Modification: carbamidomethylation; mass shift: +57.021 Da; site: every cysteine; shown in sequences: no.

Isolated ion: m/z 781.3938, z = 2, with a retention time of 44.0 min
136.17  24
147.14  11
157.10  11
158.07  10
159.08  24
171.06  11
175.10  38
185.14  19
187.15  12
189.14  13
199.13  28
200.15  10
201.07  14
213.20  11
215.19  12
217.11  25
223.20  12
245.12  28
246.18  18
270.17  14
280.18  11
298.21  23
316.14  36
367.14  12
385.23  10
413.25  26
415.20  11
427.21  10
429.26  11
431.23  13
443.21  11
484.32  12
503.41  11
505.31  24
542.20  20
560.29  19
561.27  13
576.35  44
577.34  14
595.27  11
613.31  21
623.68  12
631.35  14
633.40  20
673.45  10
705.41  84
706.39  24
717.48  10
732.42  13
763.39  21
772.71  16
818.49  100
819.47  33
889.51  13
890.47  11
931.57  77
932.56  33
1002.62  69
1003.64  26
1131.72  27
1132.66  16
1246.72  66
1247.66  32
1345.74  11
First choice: ESVDEALIEASKDR
Probability: 0.99
PTMs: none
Explained intensity: 69%
Cleavages seen: 10 of 13
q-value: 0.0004
Source protein: Glyceraldehyde-3-phosphate dehydrogenase, putative (Tb09.211.1370, Q38E18)
Residues whose order the peaks leave open: E1-S2, S11-D13
Fragment assignments: y7+ = 818.49, y6+ = 705.41, y8+ = 931.57, y9+ = 1002.62, y11+ = 1246.72, y5+ = 576.35, y1+ = 175.10, b3+ = 316.14, y7+ isotope = 819.47, y8+ isotope = 932.56, y11+ isotope = 1247.66, b2-H2O+ = 199.13, y10+ = 1131.72, y9+ isotope = 1003.64, b4-H2O+ = 413.25, b2+ = 217.11, y6+ isotope = 706.39, y4+ = 505.31, b3-H2O+ = 298.21, b6-H2O+ = 613.31, b5-H2O+ = 542.20, b5+ = 560.29, y10+ isotope = 1132.66, p-H2O++ = 772.71, y5+ isotope = 577.34, b6+ = 631.35, a2+ = 189.14, b4+ = 431.23, y1-H2O+ = 157.10, y12+ = 1345.74, y12++ = 673.45

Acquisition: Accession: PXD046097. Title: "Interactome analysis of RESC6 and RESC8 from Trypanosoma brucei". organism=Trypanosoma brucei. Conditions of this sample: strain: procyclic form 29-13; material: mitochondrial extract; extract: streptavidin pulldown of biotinylated proteins; genotype: parental (no TurboID). Digestion protease: trypsin. Acquisition details: instrument Orbitrap Fusion Lumos, fragmentation HCD. Fragments were measured at unit resolution, so match them within 0.5 m/z.